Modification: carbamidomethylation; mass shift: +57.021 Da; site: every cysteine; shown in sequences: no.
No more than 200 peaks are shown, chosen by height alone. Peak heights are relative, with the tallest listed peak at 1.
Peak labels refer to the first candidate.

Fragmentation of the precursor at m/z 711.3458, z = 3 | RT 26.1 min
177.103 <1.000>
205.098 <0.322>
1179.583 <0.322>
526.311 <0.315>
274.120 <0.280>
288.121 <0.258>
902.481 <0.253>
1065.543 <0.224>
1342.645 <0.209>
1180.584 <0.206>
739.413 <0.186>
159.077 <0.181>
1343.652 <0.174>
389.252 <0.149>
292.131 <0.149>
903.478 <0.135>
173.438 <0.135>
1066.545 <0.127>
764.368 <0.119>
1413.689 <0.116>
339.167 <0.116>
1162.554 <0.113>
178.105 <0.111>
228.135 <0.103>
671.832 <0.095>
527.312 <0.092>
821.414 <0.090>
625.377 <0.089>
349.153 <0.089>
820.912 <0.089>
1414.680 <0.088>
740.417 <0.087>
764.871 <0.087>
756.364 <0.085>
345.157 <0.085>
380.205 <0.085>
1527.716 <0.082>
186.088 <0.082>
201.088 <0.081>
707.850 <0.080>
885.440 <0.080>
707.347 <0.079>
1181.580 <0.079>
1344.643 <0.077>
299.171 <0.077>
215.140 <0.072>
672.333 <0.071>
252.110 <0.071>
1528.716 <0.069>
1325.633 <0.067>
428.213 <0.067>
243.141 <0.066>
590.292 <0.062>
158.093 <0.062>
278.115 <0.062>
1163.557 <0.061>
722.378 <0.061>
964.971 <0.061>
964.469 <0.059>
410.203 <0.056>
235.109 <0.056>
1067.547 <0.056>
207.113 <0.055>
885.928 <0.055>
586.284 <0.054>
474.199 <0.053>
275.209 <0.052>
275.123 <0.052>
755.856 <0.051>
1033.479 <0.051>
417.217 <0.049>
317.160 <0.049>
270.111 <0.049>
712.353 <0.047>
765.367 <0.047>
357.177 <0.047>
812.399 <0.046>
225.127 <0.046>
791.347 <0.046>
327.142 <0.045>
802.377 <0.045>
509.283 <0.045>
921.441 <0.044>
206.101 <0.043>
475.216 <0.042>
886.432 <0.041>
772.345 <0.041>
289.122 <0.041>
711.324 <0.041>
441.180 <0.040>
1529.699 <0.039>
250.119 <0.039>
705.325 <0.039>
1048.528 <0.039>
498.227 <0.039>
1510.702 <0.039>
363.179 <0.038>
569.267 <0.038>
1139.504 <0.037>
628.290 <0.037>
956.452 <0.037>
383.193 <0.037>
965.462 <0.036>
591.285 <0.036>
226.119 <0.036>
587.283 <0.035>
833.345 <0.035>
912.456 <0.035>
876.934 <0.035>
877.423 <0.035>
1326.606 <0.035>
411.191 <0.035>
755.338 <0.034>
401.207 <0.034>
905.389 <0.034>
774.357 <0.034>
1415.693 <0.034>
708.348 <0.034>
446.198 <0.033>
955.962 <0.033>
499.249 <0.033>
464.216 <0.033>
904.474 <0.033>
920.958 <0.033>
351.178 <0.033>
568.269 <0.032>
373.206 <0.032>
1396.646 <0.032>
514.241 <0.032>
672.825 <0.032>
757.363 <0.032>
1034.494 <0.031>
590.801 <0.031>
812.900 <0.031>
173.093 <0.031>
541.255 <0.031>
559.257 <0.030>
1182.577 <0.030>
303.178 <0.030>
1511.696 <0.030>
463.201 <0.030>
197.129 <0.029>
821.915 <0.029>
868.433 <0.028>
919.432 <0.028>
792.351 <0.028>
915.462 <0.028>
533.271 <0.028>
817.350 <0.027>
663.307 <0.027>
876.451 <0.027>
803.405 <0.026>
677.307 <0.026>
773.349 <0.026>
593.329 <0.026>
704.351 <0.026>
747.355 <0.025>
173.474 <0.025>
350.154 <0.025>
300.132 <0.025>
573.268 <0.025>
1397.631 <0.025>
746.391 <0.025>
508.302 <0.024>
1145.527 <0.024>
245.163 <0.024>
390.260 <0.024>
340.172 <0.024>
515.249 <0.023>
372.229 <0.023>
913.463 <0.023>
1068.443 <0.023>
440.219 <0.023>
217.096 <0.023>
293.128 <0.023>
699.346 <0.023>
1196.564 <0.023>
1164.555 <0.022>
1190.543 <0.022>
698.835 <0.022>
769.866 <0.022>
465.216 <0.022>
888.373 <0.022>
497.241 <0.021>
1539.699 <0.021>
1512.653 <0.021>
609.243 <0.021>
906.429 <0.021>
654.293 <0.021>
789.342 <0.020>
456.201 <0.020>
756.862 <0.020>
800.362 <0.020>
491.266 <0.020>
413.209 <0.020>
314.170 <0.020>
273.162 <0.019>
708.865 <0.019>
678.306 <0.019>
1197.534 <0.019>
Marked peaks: 275.209 [y2 +KK], 389.252 [y3 +N], 526.311 [y4 +H], 625.377 [y5 +V], 739.413 [y6 +N], 902.481 [y7 +Y], 1065.543 [y8 +Y], 533.271 [y8++], 1179.583 [y9 +N], 590.292 [y9++], 1342.645 [y10 +Y], 671.832 [y10++], 1413.689 [y11 +A], 707.347 [y11++], 1527.716 [y12 +N], 764.368 [y12++], 820.912 [y13++ +L], 885.440 [y14++ +E], 920.958 [y15++ +A], 964.469 [y16++ +S], 205.098 [b2 +GF], 292.131 [b3 +S], 372.229 [y3-NH3], 508.302 [y4-H2O], 509.283 [y4-NH3], 1048.528 [y8-NH3], 1162.554 [y9-NH3], 1325.633 [y10-NH3], 663.307 [y10-NH3++], 1396.646 [y11-NH3], 698.835 [y11-NH3++], 1510.702 [y12-NH3], 755.856 [y12-NH3++], 812.399 [y13-NH3++], 876.934 [y14-NH3++], 912.456 [y15-NH3++], 955.962 [y16-NH3++], 274.120 [b3-H2O], 345.157 [b4-H2O], 474.199 [b5-H2O], 177.103 [a2], 158.093 [internal NA-CO], 159.077 [internal SA], 173.093 [internal AE-CO], 186.088 [internal NA], 201.088 [internal AE], 207.113 [internal FS-CO], 217.096 [internal FS-H2O], 228.135 [internal LN], 235.109 [internal FS], 250.119 [internal YN-CO], 252.110 [internal HN], 278.115 [internal YN], 288.121 [internal SAE], 299.171 [internal LNA], 314.170 [internal AEL], 339.167 [internal ELN-H2O], 349.153 [internal NAY], 351.178 [internal NVH], 357.177 [internal ELN], 380.205 [internal HNK], 428.213 [internal AELN], 514.241 [internal YNVH], 178.105 [a2 13C], 206.101 [b2 13C], 275.123 [b3-H2O 13C], 289.122 [internal SAE 13C], 340.172 [internal ELN-H2O 13C], 350.154 [internal NAY 13C], 527.312 [y4 13C], 672.333 [y10++ 13C], 707.850 [y11++ 13C], 708.348 [y11++ 13C2], 740.417 [y6 13C], 756.364 [y12-NH3++ 13C], 756.862 [y12-NH3++ 13C2], 757.363 [y12-NH3++ 13C3], 764.871 [y12++ 13C], 765.367 [y12++ 13C2], 812.900 [y13-NH3++ 13C], 821.414 [y13++ 13C], 821.915 [y13++ 13C2], 903.478 [y7 13C], 904.474 [y7 13C2], 964.971 [y16++ 13C], 1066.545 [y8 13C], 1067.547 [y8 13C2], 1163.557 [y9-NH3 13C], 1164.555 [y9-NH3 13C2], 1180.584 [y9 13C], 1181.580 [y9 13C2], 1182.577 [y9 13C3], 1343.652 [y10 13C], 1511.696 [y12-NH3 13C], 1528.716 [y12 13C]
Possible sequences:
1. GFSAELNAYNYYNVHNKK (prob. 0.99)
Modified residues: none
Theoretical neutral mass: 2131.0123 Da
Explained intensity: 71%
Bond coverage: 15 of 17
Protein match: Major outer membrane protein (HMPREF0397_1003, D5RCR8)
Location: 233-250
Observed mass: 2131.016 Da

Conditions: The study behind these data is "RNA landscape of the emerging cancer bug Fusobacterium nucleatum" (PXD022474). In terms of species, the sample is from Fusobacterium nucleatum subsp. nucleatum ATCC 23726. Protease: trypsin. Measured on Orbitrap Fusion (HCD).